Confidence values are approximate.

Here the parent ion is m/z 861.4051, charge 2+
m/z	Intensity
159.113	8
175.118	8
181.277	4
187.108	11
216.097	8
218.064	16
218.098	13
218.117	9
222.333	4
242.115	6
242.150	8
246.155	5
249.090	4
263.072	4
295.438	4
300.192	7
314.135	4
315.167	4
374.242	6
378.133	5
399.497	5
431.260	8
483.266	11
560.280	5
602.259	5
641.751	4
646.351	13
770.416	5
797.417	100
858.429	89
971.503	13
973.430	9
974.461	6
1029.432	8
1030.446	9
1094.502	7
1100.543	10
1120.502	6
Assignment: ASTNTM(ox)ELPDTNGAGVK
P(correct): 90%
Elemental formula: C69H116N20O29S
Mass error: +1.1 ppm
Cleavages seen: 6 of 16
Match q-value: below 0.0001
Measured neutral mass: 1720.796 Da
Stretches of unproven order: A1-M6, P9-D10, T11-N12, A14-K17
Peak labels:
374.242,y4
431.260,y5
646.351,y7
858.429,y9
971.503,y10
1100.543,y11
242.115,b3-H2O
314.135,internal-PDT
378.133,internal-TM(ox)E

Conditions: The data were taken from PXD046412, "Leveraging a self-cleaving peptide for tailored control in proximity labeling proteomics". In terms of species, the sample is from Homo sapiens. Conditions of this sample: material: cells; extract: streptavidin pull-down of biotinylated proteins. Enzyme: trypsin. Measurements were performed with Q Exactive HF as the instrument. Processing: isotope clusters collapsed and converted to charge 1; other peaks left as measured.